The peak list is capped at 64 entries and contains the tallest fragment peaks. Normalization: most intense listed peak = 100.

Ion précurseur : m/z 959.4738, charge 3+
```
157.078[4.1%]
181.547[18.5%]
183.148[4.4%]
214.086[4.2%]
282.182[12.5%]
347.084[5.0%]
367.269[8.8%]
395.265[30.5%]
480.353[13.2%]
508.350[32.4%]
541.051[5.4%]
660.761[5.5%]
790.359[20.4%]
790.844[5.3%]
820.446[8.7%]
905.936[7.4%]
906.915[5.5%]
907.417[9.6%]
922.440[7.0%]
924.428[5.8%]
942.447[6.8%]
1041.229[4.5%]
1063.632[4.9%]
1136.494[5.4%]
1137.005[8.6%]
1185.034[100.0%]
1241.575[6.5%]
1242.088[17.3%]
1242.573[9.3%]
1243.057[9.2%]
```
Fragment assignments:
y(26)^2+	1185.034
y(27)^2+ +L	1241.575
b(4)	395.265
b(5) +L	508.350
a(2)	183.148
a(4)	367.269
a(5)	480.353
internal-PLA	282.182
y(27)^2+ isotope	1242.088
First choice: LPLALPPASQGC(cam)SSGGSGSSAGGSGNPRPPR
ID confidence: 60%
Other possibilities: something else (confidence 40%)
Precursor neutral mass: 2875.400 Da

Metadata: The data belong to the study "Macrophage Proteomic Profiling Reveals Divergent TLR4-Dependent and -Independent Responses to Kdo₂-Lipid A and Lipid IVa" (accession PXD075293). The sample was prepared from Mus musculus. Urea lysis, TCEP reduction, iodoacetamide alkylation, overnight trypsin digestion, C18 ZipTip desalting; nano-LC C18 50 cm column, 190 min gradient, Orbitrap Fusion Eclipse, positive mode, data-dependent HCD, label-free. Sample details: strain: immortalized bone-marrow-derived macrophages (iBMDM); material: cells; genotype: wild type; treatment: Pam3CSK4 priming then transfected Kdo2-lipid A (double stimulation); time: 6 h priming then 24 h transfection. The peptides come from proteins digested with trypsin. Spectra were acquired by HCD fragmentation.